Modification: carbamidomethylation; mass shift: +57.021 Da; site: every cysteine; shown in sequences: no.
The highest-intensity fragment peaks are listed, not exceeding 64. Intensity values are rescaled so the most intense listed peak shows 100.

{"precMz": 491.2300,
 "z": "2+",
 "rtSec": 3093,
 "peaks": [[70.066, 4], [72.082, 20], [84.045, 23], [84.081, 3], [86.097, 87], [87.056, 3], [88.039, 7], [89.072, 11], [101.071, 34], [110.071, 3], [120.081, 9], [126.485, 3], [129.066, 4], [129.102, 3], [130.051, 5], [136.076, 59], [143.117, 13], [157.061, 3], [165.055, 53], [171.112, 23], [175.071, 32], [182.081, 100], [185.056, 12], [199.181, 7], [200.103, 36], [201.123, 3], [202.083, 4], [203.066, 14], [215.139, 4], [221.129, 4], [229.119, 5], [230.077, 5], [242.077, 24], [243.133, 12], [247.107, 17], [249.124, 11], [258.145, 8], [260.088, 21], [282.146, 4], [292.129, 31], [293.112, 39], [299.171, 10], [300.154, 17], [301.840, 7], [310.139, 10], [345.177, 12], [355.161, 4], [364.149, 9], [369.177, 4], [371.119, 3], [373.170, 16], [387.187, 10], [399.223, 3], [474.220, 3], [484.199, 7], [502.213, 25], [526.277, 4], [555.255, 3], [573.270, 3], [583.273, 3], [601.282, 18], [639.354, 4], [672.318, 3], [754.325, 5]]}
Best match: DSGLEVAQY
Assignment confidence: 99%
Mods: none | Error: +0.4 ppm | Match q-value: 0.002 | Protein match: Aspartate aminotransferase (SMACR_08142, A0A8S8ZH96) | Protein positions: 172-180 | Organism: Sordaria macrospora | Neutral mass: 980.445 Da | Termini: one end was not made by the enzyme | Residues the ladder does not order: D1-S2
Peaks accounted for: immonium V (72.08), immonium E-H2O (84.05), immonium L/I (86.10), a1 (88.04), immonium Q (101.07), immonium Y (136.08), int(GL-CO) (143.12), int(GL) (171.11), a2 (175.07), y1 (182.08), b2-H2O (185.06), int(AQ) (200.10), int(EV-CO) (201.12), b2 (203.07), int(LE-CO) (215.14), int(EV) (229.12), b3-H2O (242.08), int(LE) (243.13), int(SGL) (258.15), b3 (260.09), int(GLE-H2O) (282.15), y2-H2O (292.13), y2-NH3 (293.11), int(VAQ) (299.17), int(GLE) (300.15), y2 (310.14), a4 (345.18), b4-H2O (355.16), y3-NH3 (364.15), b4 (373.17), int(SGLE) (387.19), int(GLEV) (399.22), a5 (474.22), b5-H2O (484.20), b5 (502.21), b6-H2O (583.27), b6 (601.28), b7 (672.32)

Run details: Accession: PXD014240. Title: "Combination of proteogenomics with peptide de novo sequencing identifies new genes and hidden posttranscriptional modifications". The sample originates from Sordaria macrospora. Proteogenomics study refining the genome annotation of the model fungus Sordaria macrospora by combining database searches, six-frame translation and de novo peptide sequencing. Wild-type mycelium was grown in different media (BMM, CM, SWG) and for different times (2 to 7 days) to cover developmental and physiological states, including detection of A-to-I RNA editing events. Protein digestion was performed with trypsin.